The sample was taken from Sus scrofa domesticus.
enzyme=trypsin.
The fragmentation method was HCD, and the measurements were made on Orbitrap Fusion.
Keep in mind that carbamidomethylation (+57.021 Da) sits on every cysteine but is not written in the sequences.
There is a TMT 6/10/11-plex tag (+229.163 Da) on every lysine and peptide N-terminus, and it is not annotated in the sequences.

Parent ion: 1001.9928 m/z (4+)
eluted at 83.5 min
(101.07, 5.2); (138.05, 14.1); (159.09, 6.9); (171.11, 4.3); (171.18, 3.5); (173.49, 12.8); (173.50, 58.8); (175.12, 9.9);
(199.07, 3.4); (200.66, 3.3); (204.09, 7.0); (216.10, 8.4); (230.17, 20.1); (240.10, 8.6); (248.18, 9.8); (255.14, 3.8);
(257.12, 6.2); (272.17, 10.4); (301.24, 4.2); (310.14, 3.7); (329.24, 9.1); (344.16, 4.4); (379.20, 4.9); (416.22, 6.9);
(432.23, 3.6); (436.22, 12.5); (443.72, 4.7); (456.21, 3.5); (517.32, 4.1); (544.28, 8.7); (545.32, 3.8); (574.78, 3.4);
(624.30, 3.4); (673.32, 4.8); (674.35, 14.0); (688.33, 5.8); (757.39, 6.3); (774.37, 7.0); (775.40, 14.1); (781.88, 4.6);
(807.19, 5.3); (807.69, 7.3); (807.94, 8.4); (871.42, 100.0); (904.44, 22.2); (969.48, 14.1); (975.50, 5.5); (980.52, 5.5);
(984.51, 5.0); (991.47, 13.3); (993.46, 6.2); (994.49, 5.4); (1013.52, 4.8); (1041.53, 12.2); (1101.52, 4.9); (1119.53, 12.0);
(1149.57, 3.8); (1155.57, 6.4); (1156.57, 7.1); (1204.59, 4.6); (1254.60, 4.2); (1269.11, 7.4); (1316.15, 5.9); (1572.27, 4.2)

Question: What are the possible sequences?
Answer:
#1 VSEETESQQQWDTSKGEQVSQNGLPTEQGSPR, very strong, 99%

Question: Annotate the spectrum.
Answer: {"871.42": "y8", "904.44": "b6", "230.17": "whole tag", "775.40": "b5", "674.35": "b4", "991.47": "b7", "436.22": "y8²⁺", "1041.53": "y10", "1119.53": "b8", "272.17": "y2", "175.12": "y1", "329.24": "b1", "544.28": "y5", "216.10": "internal-SQ", "1156.57": "y11+i", "774.37": "y7", "416.22": "y4", "159.09": "imm(W)", "1155.57": "y11", "757.39": "b5-H2O", "257.12": "internal-QQ", "101.07": "imm(Q)", "984.51": "y9", "1101.52": "b8-H2O", "673.32": "y6", "1204.59": "b17²⁺", "344.16": "internal-SQQ", "171.11": "internal-GL", "301.24": "a1", "517.32": "a3", "255.14": "y2-NH3", "545.32": "b3"}

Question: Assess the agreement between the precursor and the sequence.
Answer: The error is +0.5 ppm, given a calculated m/z of 1001.9923.